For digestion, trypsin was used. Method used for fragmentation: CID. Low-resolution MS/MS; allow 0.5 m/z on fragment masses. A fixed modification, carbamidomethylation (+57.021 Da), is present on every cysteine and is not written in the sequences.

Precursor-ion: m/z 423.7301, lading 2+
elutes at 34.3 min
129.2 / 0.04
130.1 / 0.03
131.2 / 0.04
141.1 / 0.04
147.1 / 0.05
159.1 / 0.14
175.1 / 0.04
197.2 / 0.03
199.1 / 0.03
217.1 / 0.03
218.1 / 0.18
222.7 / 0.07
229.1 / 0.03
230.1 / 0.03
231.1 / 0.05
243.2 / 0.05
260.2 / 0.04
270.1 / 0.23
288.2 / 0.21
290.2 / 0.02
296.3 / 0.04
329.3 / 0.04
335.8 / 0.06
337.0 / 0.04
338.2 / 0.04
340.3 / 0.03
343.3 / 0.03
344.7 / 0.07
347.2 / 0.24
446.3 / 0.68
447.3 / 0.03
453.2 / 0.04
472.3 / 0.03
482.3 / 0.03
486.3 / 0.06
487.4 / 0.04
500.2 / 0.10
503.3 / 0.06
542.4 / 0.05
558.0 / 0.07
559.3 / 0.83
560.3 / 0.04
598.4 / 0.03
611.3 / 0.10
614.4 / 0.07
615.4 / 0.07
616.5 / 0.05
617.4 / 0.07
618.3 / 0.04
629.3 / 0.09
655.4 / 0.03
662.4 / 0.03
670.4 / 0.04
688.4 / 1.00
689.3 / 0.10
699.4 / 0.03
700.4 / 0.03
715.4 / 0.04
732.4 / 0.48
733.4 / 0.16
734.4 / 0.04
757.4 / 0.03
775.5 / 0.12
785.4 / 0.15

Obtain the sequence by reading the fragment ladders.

Taking the precursor at m/z 423.7301 with its charge of 2+, we get a neutral mass of 845.446 Da.

y ions read from the C-terminal end; the starting point is water plus a proton (19.018):
y1 147.1: +128.1 = K/Q
y2 218.1: +71.0 = A
y3 347.2: +129.1 = E
y4 446.3: +99.1 = V
y5 559.3: +113.0 = L/I
y6 688.4: +129.1 = E
y7 775.5: +87.1 = S
Intact peptide (MH+) less the final y ion: 71.0 = A

Reading the b ions from the N-terminus, with a proton (1.007) as the start:
b2 159.1: +158.1 = possibly A + S, or G + T
b3 288.2: +129.1 = E
b5 500.2: +212.0 = possibly D + P, or L/I + V
b6 629.3: +129.1 = E
b7 700.4: +71.1 = A
The whole peptide (MH+ - H2O) lies 128.0 above the last b ion, matching K/Q

The peptide matched here is ASEIVEAK; its mass is calculated as 845.449 Da. The masses do not tell L from I or K from Q, so that choice is not read from the ladders.

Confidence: 99%
Assigned peaks:
y1 147.1
y2 218.1
y3 347.2
y4 446.3
y5 559.3
y6 688.4
y7 775.5
b2 159.1
b3 288.2
b5 500.2
b6 629.3
b7 700.4
y1-H2O 129.2
y5-NH3 542.4
y6-H2O 670.4
y7-H2O 757.4
b2-H2O 141.1
b3-H2O 270.1
b5-H2O 482.3
b6-H2O 611.3
a2 131.2
a5 472.3
y4 iso1 447.3
y5 iso1 560.3
y6 iso1 689.3